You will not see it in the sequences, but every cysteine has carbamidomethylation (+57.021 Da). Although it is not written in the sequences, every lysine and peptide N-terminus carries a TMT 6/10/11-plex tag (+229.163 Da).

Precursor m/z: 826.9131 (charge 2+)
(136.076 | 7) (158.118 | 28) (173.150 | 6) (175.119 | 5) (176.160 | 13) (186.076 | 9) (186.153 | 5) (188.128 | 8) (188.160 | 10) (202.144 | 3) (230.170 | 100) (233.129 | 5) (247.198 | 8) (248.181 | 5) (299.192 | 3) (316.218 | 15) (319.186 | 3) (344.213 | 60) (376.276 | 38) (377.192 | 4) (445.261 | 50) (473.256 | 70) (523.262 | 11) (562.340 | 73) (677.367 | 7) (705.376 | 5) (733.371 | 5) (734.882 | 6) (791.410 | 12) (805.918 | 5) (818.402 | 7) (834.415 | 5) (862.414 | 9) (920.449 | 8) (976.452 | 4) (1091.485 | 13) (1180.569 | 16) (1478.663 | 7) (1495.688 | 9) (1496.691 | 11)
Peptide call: NEPYENDGEK
Probability correct: 99%
PTMs: only the fixed ones
Molecular formula: C65[13C]8H111N15[15N]2O26
Mass error: +1.3 ppm
Cleavages seen: 7 of 9
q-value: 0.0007
Source protein: Phosphatidylinositol transfer protein beta isoform (Pitpnb, P53811)
Residues: 45-54
Protein's organism: Mus musculus
Observed mass: 1651.812 Da
Interpreted peaks: tag ion 230.170; y3 562.340; b2 473.256; b1 344.213; a2 445.261; y1 376.276; y8 1180.569; a1 316.218; b7 1091.485; y5 791.410; b5 862.414; y6 920.449; prec-NH3 2+ 818.402; y4 677.367; immonium Y 136.076; b4 733.371; a5 834.415; a4 705.376; b6 976.452

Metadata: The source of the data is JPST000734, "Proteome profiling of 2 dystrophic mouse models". Sample organism: Mus musculus. Sample conditions: strain: C57BL/6 background; material: tibialis anterior muscle; health: mixed: healthy and Duchenne muscular dystrophy models; time: 16 weeks of age; multiplexed genotypes: wild type, mdx, mdx52 (3 mice each); fraction: IEF fraction 21. Digestion: trypsin. How were the spectra acquired? On Q Exactive, using HCD.